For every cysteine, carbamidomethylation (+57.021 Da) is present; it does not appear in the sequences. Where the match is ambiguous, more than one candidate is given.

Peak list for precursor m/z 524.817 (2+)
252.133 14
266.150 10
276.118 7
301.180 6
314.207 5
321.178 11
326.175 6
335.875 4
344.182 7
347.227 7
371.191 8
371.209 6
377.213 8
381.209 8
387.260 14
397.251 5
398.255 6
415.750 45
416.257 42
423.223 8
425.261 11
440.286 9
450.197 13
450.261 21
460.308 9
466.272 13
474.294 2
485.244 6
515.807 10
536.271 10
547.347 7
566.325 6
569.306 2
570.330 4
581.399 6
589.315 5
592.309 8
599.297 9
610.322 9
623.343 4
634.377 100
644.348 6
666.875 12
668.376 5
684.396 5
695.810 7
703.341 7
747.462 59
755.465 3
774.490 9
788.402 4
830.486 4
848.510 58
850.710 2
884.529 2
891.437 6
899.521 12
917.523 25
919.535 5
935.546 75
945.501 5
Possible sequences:
1. LSTLSSLVTK [99%]
Mods: none | Formula: C46H85N11O16 | Bond coverage: 7 of 9 | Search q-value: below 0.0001 | Observed mass: 1047.619 Da | Order not fixed by the main ion series: V8-K10
Matched peaks:
m/z 634.38: y6+
m/z 935.55: y9+
m/z 747.46: y7+
m/z 848.51: y8+
m/z 415.75: y8-H2O++
m/z 917.52: y9-H2O+
m/z 515.81: precursor-H2O++
m/z 460.31: y4+
m/z 347.23: y3+
m/z 547.35: y5+
m/z 397.25: b4-H2O+
m/z 314.21: int(LVT)
m/z 684.40: b7-H2O+
m/z 589.32: b6+
m/z 830.49: y8-H2O+

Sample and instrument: Biological source: Flavobacterium johnsoniae. Peptides were produced with trypsin as the protease. Acquisition was done on timsTOF Pro.